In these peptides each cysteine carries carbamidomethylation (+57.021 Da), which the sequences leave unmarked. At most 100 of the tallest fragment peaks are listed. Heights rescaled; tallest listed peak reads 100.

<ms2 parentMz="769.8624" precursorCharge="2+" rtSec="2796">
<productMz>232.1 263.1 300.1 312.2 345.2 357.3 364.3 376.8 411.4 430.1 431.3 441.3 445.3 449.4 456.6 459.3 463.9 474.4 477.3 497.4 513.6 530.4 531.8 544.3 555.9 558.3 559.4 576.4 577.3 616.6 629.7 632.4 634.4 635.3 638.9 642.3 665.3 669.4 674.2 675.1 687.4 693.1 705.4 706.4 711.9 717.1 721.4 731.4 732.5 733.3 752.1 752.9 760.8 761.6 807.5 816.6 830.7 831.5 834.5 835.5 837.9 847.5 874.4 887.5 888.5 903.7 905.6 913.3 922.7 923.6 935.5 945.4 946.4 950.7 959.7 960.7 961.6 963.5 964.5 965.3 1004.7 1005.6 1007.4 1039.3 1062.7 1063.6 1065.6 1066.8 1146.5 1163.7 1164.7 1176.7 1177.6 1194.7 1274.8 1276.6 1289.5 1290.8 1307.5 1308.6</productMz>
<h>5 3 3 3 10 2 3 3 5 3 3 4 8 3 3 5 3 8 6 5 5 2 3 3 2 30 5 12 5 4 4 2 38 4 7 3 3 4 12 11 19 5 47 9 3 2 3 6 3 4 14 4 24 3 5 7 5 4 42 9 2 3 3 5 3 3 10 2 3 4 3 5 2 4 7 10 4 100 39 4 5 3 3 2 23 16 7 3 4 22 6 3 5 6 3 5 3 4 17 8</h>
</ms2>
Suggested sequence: FDLTVEEACELGR (99%)
Mods: only the fixed ones | Elemental formula: C65H103N17O24S | Theoretical neutral mass: 1537.7083 Da | Explained intensity: 66% | Cleavages seen: 10 of 12 | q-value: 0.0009 | Protein: Proteasome subunit beta (ACA1_048200, L8GCZ8) | Residues: 206-218 | Protein's organism: Acanthamoeba castellanii | Neutral mass: 1537.710 Da | Stretches of unproven order: F1-D2, G12-R13
Peak annotations: 263.1 (b2), 345.2 (y3), 449.4 (a4), 459.3 (b4-H2O), 474.4 (y4), 477.3 (b4), 558.3 (b5-H2O), 559.4 (b5-H2O 13C), 576.4 (b5), 577.3 (b5 13C), 634.4 (y5), 635.3 (y5 13C), 687.4 (b6-H2O or y6-H2O), 705.4 (y6), 706.4 (y6 13C), 760.8 (parent-H2O++), 834.5 (y7), 835.5 (y7 13C), 887.5 (b8-H2O), 888.5 (b8-H2O 13C), 905.6 (b8), 963.5 (y8), 964.5 (y8 13C), 1062.7 (y9), 1063.6 (y9 13C), 1065.6 (b9), 1066.8 (b9 13C), 1163.7 (y10), 1164.7 (y10 13C), 1194.7 (b10), 1276.6 (y11), 1307.5 (b11), 1308.6 (b11 13C)

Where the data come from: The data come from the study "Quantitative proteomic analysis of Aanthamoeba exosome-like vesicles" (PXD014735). Sample origin: Acanthamoeba castellanii. Sample conditions: strain: ATCC 30010; material: extracellular vesicles from culture supernatant; medium: PYG medium (proteose peptone yeast extract glucose); extract: exosome-like vesicle protein, trypsin digest, desalted. Protein cleavage by trypsin. Recorded with CID fragmentation (instrument: LTQ Orbitrap). Fragment tolerance: 0.5 m/z.